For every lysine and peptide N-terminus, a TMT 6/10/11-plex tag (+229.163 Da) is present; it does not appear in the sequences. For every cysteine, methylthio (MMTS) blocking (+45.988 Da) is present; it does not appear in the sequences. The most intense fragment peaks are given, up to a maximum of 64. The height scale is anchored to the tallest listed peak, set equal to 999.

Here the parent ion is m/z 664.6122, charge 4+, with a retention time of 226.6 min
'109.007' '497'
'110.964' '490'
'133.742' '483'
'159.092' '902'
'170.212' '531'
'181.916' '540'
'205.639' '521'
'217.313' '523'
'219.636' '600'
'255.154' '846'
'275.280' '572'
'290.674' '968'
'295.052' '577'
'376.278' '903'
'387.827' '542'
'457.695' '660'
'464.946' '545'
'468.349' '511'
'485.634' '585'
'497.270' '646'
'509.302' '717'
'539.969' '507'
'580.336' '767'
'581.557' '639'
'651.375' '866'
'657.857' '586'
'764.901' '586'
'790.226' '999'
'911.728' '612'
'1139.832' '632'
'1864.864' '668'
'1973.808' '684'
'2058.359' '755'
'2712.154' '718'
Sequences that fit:
- AHAAAQVDAWQQLQTFFHK: 90%
Molecular formula: C117[13C]8H185N31[15N]2O31
Precursor error: +2.8 ppm
Matched intensity: 33%
Bond coverage: 6 of 18
Protein: Acyl-CoA thioesterase 4 (LOC100344509, G1SQ49)
Taxon: Oryctolagus cuniculus
Peak assignments:
'109.007' '497' = unassigned
'110.964' '490' = unassigned
'133.742' '483' = unassigned
'159.092' '902' = imm. W
'170.212' '531' = unassigned
'181.916' '540' = unassigned
'205.639' '521' = unassigned
'217.313' '523' = unassigned
'219.636' '600' = b2^2
'255.154' '846' = b3^2
'275.280' '572' = unassigned
'290.674' '968' = b4^2
'295.052' '577' = unassigned
'376.278' '903' = y1
'387.827' '542' = unassigned
'457.695' '660' = unassigned
'464.946' '545' = unassigned
'468.349' '511' = unassigned
'485.634' '585' = unassigned
'497.270' '646' = b8^2
'509.302' '717' = b3
'539.969' '507' = unassigned
'580.336' '767' = b4
'581.557' '639' = unassigned
'651.375' '866' = b5
'657.857' '586' = unassigned
'764.901' '586' = unassigned
'790.226' '999' = unassigned
'911.728' '612' = unassigned
'1139.832' '632' = unassigned
'1864.864' '668' = unassigned
'1973.808' '684' = unassigned
'2058.359' '755' = unassigned
'2712.154' '718' = unassigned

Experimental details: The sample was obtained from Oryctolagus cuniculus. Conditions of this sample: strain: New Zealand White; material: left ventricular myocardium; tmt channels: daunorubicin-treated and saline control, 3 animals each. Enzymatic digestion was performed using trypsin. For these measurements the instrument was Q Exactive and fragmentation was done by HCD.